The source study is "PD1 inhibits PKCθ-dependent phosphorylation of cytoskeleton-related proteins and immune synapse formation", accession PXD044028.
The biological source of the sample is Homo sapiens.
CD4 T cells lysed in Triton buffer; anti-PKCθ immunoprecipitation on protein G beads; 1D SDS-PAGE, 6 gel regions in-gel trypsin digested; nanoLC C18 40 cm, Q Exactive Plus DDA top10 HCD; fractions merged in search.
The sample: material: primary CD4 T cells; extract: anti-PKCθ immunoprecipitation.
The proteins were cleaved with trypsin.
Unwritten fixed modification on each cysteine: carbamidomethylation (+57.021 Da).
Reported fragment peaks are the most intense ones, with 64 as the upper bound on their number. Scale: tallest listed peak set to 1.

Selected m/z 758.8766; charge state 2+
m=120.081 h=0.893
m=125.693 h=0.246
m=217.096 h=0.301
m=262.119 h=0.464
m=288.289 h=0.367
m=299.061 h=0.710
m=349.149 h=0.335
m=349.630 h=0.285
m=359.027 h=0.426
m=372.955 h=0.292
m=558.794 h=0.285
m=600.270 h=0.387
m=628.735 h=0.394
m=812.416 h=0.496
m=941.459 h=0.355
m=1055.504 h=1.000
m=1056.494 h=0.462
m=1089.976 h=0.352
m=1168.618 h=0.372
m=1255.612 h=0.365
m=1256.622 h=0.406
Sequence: FNSLNELVDFYR
Confidence: very strong, 99%
Modifications: none
Intensity explained: 55%
Bond coverage: 6 of 11
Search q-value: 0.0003
Protein match: GRB2-related adapter protein (GRAP, Q13588)
Location: 125-136
Organism: Homo sapiens
Peak assignments:
1055.50 → y8
120.08 → immonium F
812.42 → y6
262.12 → b2
1256.62 → y10+i
600.27 → y4
1168.62 → y9
1255.61 → y10
941.46 → y7
349.15 → b3